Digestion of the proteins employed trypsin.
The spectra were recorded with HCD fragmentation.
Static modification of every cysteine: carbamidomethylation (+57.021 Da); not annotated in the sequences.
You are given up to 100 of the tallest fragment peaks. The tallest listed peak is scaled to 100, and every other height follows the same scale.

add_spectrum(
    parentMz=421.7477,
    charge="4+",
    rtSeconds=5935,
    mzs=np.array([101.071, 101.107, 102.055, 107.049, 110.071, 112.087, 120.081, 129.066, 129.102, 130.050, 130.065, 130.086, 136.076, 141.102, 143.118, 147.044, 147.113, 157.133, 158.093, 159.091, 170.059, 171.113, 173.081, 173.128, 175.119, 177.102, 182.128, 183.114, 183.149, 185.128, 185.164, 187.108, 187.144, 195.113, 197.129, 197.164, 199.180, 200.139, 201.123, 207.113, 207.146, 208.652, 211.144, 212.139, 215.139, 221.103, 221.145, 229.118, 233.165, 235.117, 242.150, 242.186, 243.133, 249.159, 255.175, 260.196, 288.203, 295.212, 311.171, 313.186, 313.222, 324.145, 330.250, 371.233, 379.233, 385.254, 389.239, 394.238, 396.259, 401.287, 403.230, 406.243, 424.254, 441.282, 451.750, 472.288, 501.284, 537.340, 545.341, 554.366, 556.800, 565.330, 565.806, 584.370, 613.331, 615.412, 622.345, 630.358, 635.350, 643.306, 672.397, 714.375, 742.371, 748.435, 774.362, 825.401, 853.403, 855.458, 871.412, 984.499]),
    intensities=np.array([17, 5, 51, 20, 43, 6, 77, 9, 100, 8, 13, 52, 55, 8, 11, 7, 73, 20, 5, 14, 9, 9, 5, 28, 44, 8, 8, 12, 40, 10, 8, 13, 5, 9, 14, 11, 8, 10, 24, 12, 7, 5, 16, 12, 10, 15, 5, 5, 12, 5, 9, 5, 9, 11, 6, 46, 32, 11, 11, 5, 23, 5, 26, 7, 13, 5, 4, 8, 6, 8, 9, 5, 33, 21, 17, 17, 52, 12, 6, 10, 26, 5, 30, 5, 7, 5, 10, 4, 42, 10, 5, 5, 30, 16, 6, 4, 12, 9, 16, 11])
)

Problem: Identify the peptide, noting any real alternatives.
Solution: KALQLEVDRLEELK, 0.99

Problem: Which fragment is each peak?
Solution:
  101.07 imm Q
  101.11 a1
  102.06 imm E
  112.09 imm R-NH3
  129.10 y1-H2O
  130.09 y1-NH3
  147.11 y1
  182.13 b2-H2O
  183.11 b2-NH3
  200.14 b2
  212.14 b4-H2O^2
  221.15 b4^2
  242.19 y2-H2O
  260.20 y2
  295.21 b3-H2O
  313.19 int ALQ
  313.22 b3
  371.23 y3-H2O
  389.24 y3
  394.24 y6^2
  424.25 b4-NH3
  441.28 b4
  451.75 y7^2
  501.28 y8^2
  537.34 b5-NH3
  554.37 b5
  556.80 y9-H2O^2
  565.81 y9^2
  622.35 y10^2

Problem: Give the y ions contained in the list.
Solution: y1, y2, y3, y6, y7, y8, y9 and y10.

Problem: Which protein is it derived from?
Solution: Protein regulator of cytokinesis 1 (PRC1, O43663), residues 273 to 286.